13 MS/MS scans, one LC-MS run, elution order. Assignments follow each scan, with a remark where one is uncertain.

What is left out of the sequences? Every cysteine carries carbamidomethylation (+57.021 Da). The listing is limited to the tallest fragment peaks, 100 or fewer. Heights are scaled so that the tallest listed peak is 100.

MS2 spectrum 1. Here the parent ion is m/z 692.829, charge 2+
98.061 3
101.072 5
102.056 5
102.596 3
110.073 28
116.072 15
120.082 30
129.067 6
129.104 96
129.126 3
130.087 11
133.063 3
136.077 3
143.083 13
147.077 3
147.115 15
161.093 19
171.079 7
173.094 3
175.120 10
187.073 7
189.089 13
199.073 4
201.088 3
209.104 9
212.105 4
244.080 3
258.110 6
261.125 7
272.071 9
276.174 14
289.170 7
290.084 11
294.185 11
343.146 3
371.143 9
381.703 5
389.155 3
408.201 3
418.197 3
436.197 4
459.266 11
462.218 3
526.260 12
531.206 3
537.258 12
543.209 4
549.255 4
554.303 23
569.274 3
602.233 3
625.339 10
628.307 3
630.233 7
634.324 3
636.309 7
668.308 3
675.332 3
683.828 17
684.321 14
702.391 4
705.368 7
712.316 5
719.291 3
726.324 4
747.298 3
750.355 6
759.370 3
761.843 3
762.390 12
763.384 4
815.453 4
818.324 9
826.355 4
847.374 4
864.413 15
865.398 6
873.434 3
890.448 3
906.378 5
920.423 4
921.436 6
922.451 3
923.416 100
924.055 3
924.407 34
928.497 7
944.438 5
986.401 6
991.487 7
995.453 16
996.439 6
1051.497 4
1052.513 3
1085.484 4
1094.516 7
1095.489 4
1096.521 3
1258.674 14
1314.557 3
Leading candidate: EGFKPNYMENR
Certainty: 99%
Peaks accounted for:
102.056: a1
120.082: immonium F
136.077: immonium Y
175.120: y1
187.073: b2
289.170: y2
462.218: y7(2+)
526.260: y8(2+)
549.255: y4
628.307: y10(2+)
683.828: p-18(2+)
684.321: p-17(2+)
712.316: y5
826.355: y6
906.378: y7-17
923.416: y7
1051.497: y8

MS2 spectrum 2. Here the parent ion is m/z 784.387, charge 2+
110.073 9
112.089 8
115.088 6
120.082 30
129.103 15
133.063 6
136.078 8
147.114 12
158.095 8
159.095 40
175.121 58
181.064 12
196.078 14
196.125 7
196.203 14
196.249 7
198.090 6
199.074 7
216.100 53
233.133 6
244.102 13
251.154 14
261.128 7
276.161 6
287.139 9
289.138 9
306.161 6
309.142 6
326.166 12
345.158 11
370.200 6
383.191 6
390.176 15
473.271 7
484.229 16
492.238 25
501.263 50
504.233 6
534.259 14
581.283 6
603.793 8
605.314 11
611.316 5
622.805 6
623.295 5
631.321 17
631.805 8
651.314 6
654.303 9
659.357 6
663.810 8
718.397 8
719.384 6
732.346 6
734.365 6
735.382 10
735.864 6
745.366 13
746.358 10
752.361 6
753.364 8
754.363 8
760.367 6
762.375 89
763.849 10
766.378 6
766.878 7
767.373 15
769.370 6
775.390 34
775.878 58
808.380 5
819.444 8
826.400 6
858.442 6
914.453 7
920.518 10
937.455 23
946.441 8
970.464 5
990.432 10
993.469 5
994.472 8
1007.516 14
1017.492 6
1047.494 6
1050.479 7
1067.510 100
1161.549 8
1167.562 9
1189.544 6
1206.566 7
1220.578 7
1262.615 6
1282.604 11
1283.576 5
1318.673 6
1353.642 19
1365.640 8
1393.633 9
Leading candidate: TGWRPGSGFTNTMR
Certainty: 99%
Peaks accounted for:
112.089: immonium R-17
120.082: immonium F
158.095: y1-17
159.095: immonium W
175.121: y1
289.138: y2-17
306.161: y2
345.158: b3
390.176: y3-17
484.229: b4-17
501.263: b4
504.233: y4-17
534.259: y10(2+)
581.283: b11(2+)
603.793: y11-17(2+)
622.805: b12-18(2+)
623.295: b12-17(2+)
631.805: b12(2+)
752.361: y6-17
769.370: y6
775.390: p-18(2+)
775.878: p-17(2+)
808.380: y7-18
826.400: y7
946.441: b9
970.464: y9
1047.494: b10
1050.479: y10-17
1067.510: y10
1161.549: b11
1206.566: y11-17
1262.615: b12
1393.633: b13

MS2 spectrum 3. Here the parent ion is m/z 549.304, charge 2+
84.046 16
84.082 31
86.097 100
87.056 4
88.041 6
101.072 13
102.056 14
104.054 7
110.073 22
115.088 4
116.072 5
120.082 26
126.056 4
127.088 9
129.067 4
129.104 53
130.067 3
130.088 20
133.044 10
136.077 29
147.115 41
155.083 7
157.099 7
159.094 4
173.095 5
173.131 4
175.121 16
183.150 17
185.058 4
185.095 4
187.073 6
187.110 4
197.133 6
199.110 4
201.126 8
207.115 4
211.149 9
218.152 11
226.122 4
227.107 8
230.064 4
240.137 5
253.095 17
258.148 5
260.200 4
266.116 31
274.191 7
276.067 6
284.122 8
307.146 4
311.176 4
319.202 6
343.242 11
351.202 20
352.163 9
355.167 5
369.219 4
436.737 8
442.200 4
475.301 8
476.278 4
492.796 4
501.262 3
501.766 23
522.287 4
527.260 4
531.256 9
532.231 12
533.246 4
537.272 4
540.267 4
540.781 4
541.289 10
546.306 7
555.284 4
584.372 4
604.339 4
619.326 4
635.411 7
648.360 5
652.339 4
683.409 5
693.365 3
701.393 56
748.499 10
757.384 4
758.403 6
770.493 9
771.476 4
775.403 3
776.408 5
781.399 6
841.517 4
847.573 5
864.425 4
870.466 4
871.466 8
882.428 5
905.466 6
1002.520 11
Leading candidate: EGPLPEGASLK
Certainty: 99%
Peaks accounted for:
84.046: immonium E-18
84.082: immonium K-17
86.097: immonium L/I
102.056: a1
129.104: y1-18
130.088: y1-17
147.115: y1
187.073: b2
260.200: y2
266.116: b3-18
351.202: y7(2+)
355.167: int. PEGA
442.200: int. PEGAS
555.284: int. PEGASL
604.339: y6
701.393: y7

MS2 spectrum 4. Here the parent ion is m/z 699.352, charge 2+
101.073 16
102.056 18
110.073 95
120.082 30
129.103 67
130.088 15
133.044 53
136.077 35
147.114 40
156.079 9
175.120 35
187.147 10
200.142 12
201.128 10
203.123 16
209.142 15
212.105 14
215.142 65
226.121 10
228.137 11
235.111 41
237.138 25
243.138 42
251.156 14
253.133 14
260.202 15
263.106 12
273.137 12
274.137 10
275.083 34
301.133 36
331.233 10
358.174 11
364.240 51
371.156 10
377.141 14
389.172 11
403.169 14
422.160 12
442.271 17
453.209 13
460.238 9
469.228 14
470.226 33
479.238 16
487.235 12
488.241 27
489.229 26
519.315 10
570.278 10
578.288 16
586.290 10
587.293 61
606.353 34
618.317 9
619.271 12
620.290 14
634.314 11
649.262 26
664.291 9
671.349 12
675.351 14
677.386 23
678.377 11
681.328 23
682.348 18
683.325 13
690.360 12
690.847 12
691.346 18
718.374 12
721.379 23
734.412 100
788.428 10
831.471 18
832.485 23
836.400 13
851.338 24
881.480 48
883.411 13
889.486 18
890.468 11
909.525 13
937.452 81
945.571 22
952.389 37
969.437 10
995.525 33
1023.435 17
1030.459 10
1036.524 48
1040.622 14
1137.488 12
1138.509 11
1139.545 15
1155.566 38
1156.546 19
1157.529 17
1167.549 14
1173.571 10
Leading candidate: LECNFGASSTALK
Certainty: 99%
Peaks accounted for:
102.056: immonium E
120.082: immonium F
129.103: y1-18
130.088: y1-17
133.044: immonium C(cam)
147.114: y1
215.142: a2
243.138: b2
260.202: y2
331.233: y3
403.169: b3
519.315: y5
578.288: y11(2+)
606.353: y6
664.291: b5
677.386: y7
690.847: p-17(2+)
691.346: p-17(2+) iso1
734.412: y8
881.480: y9
995.525: y10
1138.509: y11-17
1155.566: y11

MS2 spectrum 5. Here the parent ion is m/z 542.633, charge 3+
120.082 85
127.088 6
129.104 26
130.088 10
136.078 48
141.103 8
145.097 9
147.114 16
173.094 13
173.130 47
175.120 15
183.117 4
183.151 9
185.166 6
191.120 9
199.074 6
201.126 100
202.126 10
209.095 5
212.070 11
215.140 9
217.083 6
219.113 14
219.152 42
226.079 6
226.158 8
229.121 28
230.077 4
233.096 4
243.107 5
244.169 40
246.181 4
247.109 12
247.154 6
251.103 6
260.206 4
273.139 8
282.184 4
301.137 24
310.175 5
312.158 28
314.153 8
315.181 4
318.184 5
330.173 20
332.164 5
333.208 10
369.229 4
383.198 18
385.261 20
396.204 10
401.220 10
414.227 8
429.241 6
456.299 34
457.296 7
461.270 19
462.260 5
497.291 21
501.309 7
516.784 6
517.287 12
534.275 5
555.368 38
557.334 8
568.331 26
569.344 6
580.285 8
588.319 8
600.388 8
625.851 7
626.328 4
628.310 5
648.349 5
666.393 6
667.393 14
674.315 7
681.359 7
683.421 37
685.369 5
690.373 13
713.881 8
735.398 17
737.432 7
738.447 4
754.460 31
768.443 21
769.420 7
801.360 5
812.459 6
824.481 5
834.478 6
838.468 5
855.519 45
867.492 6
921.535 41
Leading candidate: FVESLEPSHVVQVR
Certainty: 90%
Peaks accounted for:
120.082: immonium F
175.120: y1
219.152: a2
369.229: y6(2+)
461.270: y8(2+)
516.784: y9-18(2+)
600.388: y5
625.851: y11(2+)
690.373: y12(2+)
824.481: y7
921.535: y8

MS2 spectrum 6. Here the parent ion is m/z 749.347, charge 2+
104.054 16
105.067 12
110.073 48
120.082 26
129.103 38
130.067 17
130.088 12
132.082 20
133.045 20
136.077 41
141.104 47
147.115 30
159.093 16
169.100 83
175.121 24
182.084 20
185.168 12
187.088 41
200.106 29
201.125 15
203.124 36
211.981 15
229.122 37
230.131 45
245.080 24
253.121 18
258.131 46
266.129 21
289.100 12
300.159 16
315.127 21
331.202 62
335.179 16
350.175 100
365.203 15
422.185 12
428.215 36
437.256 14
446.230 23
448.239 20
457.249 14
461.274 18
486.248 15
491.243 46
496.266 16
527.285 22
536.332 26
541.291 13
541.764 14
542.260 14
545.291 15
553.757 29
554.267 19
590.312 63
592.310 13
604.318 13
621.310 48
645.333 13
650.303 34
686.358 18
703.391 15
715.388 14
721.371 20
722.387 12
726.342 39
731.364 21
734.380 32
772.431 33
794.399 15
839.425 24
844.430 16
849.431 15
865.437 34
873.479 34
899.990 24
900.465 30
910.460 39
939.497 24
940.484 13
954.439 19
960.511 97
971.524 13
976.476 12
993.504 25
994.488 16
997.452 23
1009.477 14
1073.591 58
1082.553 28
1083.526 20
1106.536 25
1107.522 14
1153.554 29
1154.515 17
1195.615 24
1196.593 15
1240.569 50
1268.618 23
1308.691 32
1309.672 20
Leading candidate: AWSCQMICGSGLK
Certainty: 90%
Peaks accounted for:
104.054: immonium M
129.103: y1-18
130.088: y1-17
133.045: immonium C(cam)
147.115: y1
159.093: immonium W
230.131: a2
258.131: b2
461.274: y5
621.310: y6
734.380: y7
865.437: y8
976.476: y9-17
993.504: y9
1153.554: y10
1240.569: y11

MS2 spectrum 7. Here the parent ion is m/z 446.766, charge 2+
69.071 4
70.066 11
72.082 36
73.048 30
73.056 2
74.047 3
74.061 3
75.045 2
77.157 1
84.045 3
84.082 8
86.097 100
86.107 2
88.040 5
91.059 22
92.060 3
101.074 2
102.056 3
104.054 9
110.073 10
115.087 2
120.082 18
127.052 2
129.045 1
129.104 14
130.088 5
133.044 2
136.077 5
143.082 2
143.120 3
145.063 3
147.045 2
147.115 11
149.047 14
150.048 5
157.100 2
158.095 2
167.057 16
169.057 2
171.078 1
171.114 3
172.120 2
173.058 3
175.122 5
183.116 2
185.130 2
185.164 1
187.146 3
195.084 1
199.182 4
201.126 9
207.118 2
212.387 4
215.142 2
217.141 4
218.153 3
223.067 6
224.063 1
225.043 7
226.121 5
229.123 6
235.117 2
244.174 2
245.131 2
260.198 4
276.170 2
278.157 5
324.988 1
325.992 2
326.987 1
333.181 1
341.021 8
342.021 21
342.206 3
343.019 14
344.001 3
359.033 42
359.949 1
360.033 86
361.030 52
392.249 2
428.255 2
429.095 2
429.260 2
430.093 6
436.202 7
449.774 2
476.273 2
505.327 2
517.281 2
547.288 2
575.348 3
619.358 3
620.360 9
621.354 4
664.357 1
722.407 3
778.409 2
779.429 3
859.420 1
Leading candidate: LGFVTDLK
Certainty: 80%
Peaks accounted for:
72.082: immonium V
74.061: immonium T
84.082: immonium K-17
86.097: immonium L/I
88.040: immonium D
120.082: immonium F
129.104: y1-18
130.088: y1-17
143.120: a2
147.115: y1
171.114: b2
260.198: y2
476.273: y4
575.348: y5
722.407: y6
779.429: y7

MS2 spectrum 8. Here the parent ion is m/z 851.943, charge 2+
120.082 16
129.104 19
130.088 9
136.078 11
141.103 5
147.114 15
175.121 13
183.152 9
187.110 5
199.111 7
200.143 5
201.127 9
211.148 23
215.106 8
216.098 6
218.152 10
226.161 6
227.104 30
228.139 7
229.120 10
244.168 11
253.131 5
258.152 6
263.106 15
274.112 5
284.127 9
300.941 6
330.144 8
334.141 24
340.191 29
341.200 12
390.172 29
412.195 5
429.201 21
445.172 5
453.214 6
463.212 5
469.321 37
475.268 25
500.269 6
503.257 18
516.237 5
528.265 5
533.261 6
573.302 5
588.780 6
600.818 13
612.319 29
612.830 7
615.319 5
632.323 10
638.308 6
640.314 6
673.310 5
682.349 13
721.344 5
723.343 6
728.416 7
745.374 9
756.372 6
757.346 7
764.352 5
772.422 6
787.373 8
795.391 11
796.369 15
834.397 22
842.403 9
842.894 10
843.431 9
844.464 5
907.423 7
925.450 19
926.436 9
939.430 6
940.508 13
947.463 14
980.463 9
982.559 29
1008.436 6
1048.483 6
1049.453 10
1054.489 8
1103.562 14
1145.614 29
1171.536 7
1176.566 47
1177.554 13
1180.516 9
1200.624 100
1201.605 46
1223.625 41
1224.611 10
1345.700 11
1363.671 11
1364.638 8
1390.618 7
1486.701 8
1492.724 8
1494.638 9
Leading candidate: LPEYPGVLSDVQEEK
Certainty: 99%
Peaks accounted for:
129.104: y1-18
130.088: y1-17
136.078: immonium Y
147.114: y1
183.152: a2
211.148: b2
258.152: y2-18
340.191: b3
390.172: int. PEY
503.257: b4
516.237: y4-17
533.261: y4
600.818: y11(2+)
632.323: y5
682.349: y12(2+)
795.391: y14(2+)
834.397: y7
843.431: p-17(2+)
947.463: y8
1103.562: y10
1200.624: y11
1345.700: y12-18
1363.671: y12
1492.724: y13

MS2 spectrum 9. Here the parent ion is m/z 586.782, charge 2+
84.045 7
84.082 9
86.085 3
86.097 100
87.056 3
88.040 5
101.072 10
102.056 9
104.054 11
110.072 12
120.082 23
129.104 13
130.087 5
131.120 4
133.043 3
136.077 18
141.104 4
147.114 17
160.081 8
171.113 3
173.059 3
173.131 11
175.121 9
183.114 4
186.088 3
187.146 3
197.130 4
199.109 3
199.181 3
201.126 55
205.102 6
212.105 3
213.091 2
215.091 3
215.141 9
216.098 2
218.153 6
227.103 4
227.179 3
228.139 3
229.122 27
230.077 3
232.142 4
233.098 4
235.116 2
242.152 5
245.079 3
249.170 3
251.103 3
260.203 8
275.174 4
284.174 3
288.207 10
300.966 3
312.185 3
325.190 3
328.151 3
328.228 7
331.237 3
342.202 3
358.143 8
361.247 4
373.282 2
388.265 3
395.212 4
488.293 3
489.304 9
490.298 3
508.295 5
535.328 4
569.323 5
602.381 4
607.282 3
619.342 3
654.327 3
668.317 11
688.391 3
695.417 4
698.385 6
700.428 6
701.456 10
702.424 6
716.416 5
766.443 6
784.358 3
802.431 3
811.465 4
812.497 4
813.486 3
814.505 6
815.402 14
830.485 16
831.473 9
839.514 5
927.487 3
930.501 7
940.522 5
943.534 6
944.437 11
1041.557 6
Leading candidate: DLEFCLYGR
Certainty: 80%
Peaks accounted for:
84.045: immonium E-18
86.097: immonium L/I
88.040: a1
102.056: immonium E
120.082: immonium F
136.077: immonium Y
175.121: y1
201.126: a2
229.122: b2
232.142: y2
395.212: y3
508.295: y4
668.317: y5
815.402: y6
944.437: y7

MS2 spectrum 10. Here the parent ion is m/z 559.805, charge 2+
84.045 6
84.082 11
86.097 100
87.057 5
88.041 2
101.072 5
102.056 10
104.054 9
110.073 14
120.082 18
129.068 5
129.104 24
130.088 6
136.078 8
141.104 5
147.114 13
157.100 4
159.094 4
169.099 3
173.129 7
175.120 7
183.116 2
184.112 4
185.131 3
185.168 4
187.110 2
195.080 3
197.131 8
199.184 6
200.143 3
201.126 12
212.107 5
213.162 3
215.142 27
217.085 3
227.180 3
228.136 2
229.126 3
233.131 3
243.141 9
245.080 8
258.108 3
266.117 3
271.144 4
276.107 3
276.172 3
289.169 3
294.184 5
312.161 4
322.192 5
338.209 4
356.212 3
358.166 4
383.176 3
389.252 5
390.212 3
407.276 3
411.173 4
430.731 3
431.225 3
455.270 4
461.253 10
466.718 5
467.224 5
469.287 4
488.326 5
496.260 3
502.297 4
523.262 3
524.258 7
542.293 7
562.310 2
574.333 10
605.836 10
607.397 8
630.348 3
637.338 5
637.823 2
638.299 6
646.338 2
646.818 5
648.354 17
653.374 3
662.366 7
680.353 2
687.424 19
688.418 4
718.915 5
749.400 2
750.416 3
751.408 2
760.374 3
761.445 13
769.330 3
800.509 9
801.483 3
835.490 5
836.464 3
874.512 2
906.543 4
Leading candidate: EDILCVLTR
Certainty: 90%
Peaks accounted for:
84.045: immonium E-18
86.097: immonium L/I
88.041: immonium D
102.056: a1
175.120: y1
217.085: a2
245.080: b2
276.172: y2
358.166: b3
389.252: y3
488.326: y4
630.348: y5-18
648.354: y5
761.445: y6
874.512: y7

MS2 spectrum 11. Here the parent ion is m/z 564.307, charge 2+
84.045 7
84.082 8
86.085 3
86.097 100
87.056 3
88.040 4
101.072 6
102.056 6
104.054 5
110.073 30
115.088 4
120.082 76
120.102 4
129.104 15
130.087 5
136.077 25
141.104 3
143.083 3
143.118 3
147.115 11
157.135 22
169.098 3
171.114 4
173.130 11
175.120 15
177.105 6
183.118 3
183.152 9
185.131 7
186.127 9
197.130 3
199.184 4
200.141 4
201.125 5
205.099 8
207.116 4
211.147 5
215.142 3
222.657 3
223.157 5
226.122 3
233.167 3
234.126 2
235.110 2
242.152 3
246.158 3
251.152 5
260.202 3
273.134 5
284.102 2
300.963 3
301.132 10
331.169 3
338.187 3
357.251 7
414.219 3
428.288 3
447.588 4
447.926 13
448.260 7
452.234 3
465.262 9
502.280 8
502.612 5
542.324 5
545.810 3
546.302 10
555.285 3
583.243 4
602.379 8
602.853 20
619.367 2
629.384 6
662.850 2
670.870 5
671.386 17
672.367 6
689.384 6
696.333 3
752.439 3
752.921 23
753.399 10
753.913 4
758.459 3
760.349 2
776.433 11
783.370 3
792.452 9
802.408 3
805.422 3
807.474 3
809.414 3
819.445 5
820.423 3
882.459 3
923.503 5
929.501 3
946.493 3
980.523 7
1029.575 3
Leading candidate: FGFSFNAPLK
Certainty: 95%
Peaks accounted for:
84.082: immonium K-17
86.097: immonium L/I
87.056: immonium N
120.082: immonium F
129.104: y1-18
130.087: y1-17
147.115: y1
177.105: a2
205.099: b2
260.202: y2
357.251: y3
428.288: y4
672.367: y6-17
776.433: y7
923.503: y8
980.523: y9

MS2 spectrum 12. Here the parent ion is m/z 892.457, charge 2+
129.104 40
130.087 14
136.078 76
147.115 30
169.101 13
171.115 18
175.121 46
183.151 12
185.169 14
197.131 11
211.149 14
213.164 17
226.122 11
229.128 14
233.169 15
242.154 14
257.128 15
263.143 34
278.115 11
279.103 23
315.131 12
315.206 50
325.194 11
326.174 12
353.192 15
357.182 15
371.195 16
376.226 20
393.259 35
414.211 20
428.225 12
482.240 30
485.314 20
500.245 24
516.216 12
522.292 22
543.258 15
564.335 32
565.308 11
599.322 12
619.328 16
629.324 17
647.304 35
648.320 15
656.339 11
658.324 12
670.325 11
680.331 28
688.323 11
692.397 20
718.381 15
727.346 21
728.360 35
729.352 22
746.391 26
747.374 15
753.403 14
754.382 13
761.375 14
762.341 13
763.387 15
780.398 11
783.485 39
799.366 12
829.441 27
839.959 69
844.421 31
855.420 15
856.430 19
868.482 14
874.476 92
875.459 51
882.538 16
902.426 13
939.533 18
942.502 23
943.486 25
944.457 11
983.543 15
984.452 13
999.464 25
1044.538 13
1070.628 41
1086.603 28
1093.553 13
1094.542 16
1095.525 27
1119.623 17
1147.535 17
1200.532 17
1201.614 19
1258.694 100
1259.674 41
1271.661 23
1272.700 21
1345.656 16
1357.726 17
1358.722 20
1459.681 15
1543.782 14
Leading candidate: YDFSGQFAFHVGLPAK
Certainty: 50%
Peaks accounted for:
129.104: y1-18
130.087: y1-17
136.078: immonium Y
147.115: y1
279.103: b2
315.206: y3
485.314: y5
599.322: y11-17(2+)
753.403: y14(2+)
939.533: y9
1086.603: y10
1200.532: b10
1358.722: y13

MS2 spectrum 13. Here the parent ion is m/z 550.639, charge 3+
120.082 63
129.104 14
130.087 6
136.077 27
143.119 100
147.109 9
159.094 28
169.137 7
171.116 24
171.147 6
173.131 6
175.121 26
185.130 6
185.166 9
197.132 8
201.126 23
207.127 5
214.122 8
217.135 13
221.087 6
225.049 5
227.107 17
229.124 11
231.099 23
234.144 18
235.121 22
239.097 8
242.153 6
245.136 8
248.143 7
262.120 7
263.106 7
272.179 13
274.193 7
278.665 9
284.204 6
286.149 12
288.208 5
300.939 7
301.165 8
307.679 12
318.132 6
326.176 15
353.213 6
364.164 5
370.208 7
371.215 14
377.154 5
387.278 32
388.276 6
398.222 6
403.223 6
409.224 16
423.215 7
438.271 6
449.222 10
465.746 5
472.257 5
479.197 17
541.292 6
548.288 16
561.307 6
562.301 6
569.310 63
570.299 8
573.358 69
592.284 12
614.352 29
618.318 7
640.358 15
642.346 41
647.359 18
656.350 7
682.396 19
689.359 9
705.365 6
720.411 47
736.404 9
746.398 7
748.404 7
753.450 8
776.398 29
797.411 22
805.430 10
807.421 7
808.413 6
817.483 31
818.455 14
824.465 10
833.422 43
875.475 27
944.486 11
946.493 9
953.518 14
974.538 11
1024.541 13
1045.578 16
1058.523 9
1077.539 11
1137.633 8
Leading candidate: GALPHEDLPFWLVR
Certainty: 99%
Peaks accounted for:
120.082: immonium F
159.094: immonium W
175.121: y1
242.153: b3
274.193: y2
278.665: y4-17(2+)
326.176: int. DLP
364.164: int. PHE
387.278: y3
465.746: b9(2+)
479.197: int. PHED
573.358: y4
592.284: int. PHEDL
647.359: y10-18(2+)
656.350: y10(2+)
720.411: y5
805.430: a8
817.483: y6
833.422: b8
1045.578: y8
1077.539: b10

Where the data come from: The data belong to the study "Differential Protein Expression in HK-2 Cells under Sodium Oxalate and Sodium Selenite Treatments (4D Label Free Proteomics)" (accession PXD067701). This one is from Homo sapiens. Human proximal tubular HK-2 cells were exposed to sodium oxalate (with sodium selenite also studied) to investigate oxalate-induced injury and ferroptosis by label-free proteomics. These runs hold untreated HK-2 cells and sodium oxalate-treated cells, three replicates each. The sample: strain: HK-2; material: cells. Proteins were proteolysed with trypsin. Acquisition: HCD on Q Exactive.